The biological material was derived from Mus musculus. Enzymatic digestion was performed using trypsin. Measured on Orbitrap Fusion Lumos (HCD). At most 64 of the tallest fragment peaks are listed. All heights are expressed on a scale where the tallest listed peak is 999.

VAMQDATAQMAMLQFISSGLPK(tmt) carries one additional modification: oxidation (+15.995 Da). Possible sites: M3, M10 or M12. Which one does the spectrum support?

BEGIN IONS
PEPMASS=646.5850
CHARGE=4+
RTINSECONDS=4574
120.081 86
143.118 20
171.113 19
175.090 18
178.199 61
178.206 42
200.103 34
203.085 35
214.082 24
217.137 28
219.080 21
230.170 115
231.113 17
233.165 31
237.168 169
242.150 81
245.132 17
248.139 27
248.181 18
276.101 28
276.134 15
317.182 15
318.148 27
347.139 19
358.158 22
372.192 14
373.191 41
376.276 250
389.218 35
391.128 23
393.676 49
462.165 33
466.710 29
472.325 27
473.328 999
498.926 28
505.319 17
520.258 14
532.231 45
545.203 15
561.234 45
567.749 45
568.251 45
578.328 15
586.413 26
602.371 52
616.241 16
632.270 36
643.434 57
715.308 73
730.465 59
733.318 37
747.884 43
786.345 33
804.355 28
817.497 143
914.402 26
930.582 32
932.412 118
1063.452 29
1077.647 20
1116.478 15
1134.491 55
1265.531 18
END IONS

Answer: M3 (VAM(ox)QDATAQMAMLQFISSGLPK(tmt)). The observation of b(5) at 561.234, b(7) at 733.318 and b(9) at 932.412 is consistent with M3 and inconsistent with M10. A fit to b(5) at 561.234, b(9) at 932.412 and b(11) at 1134.491 is obtained with M3 and not with M12.

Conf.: 99%
Fragment ions: 376.276 [y(1)] | 473.328 [y(2)] | 237.168 [y(2) 2+] | 586.413 [y(3)] | 643.434 [y(4)] | 730.465 [y(5)] | 817.497 [y(6)] | 930.582 [y(7)] | 1077.647 [y(8)] | 171.113 [b(2)] | 318.148 [b(3)] | 561.234 [b(5)] | 632.270 [b(6)] | 733.318 [b(7)] | 804.355 [b(8)] | 932.412 [b(9)] | 1063.452 [b(10)] | 1134.491 [b(11)] | 1265.531 [b(12)] | 715.308 [b(7)-H2O] | 786.345 [b(8)-H2O] | 914.402 [b(9)-H2O] | 1116.478 [b(11)-H2O] | 143.118 [a(2)] | 175.090 [int MA-CO] | 200.103 [int AQ] | 203.085 [int MA] | 217.137 [int ML-CO] | 219.080 [int AM(ox)] | 242.150 [int LQ] | 245.132 [int ML] | 248.139 [int QF-CO] | 276.101 [int M(ox)Q] | 276.134 [int QF] | 347.139 [int AM(ox)Q] | 373.191 [int MLQ] | 389.218 [int LQF] | 391.128 [int M(ox)QD] | 462.165 [int AM(ox)QD] | 520.258 [int MLQF] | 120.081 [F immonium] | 230.170 [whole tag]